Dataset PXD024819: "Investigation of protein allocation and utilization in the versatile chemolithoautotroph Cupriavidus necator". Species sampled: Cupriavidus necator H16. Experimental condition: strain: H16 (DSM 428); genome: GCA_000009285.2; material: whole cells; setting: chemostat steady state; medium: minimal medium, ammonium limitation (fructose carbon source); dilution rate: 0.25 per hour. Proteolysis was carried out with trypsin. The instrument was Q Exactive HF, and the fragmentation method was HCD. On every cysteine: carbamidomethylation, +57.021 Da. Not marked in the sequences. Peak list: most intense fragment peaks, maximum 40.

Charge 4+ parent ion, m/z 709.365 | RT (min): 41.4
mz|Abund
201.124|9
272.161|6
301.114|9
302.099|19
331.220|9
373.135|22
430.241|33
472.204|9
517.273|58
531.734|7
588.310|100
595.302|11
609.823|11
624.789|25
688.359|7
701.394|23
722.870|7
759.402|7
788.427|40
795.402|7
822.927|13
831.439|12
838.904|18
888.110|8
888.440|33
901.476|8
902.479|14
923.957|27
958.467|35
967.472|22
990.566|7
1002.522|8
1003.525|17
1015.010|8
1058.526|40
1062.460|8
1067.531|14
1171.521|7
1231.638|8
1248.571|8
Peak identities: [(430.241, "y4"), (517.273, "y5 +S"), (588.310, "y6 +A"), (701.394, "y7 +I"), (788.427, "y8 +S"), (759.402, "y24+++"), (302.099, "b3 +DAD"), (373.135, "b4 +A"), (472.204, "b5 +V"), (838.904, "b18++"), (888.440, "b19++ +V"), (923.957, "b20++ +A"), (967.472, "b21++ +S"), (1067.531, "b23++ +LS"), (958.467, "b21-H2O++"), (1015.010, "b22-H2O++"), (1058.526, "b23-H2O++"), (201.124, "int. SL"), (272.161, "int. ASL")]
Assignment: DADAVSAAAPLRDHSGAAVASLSIASPASR, 90%
Formula: C118H196N38O43
Monoisotopic mass: 2833.4318 Da
Explained intensity: 71%
Backbone bonds with an ion: 13 of 29
Source protein: IclR family transcriptional regulator (H16_A1299, Q0KC32)
Protein's organism: Cupriavidus necator
Order taken from the database: D1-D3, A7-A18, P27-R30